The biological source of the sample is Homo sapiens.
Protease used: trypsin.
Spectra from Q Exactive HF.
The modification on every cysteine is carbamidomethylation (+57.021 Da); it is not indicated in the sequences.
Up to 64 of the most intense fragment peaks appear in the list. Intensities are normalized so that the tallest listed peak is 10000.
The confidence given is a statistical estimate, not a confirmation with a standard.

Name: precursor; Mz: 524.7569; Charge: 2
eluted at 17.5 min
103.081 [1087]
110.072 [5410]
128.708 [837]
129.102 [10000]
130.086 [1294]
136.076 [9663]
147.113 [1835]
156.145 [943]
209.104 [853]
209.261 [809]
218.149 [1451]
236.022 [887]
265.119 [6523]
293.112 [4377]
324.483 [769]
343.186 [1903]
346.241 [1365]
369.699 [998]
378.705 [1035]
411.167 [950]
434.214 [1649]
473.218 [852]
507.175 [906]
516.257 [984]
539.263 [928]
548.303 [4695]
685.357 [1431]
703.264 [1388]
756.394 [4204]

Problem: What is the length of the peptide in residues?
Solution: The peptide is 9 residues long.

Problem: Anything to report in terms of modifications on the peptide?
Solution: No reportable modification.

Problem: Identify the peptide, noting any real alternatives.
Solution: YEAHSDKAK
Certainty: 99%

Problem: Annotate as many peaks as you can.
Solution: 147.11 (y1), 218.15 (y2), 346.24 (y3), 548.30 (y5), 685.36 (y6), 343.19 (y6(2+)), 756.39 (y7), 378.71 (y7(2+)), 293.11 (b2), 703.26 (b6), 129.10 (y1-H2O), 130.09 (y1-NH3), 369.70 (y7-H2O(2+)), 434.21 (y8-H2O(2+)), 265.12 (a2), 209.10 (int(AH)), 110.07 (H immonium), 136.08 (Y immonium)

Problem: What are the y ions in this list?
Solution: y1, y2, y3, y5, y6 and y7.

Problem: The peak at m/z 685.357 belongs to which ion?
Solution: m/z 685.357 corresponds to y6, i.e. the last 6 residues (HSDKAK), charge 1+.

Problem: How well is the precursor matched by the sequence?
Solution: The m/z calculates to 524.7565, so the error is +0.7 ppm.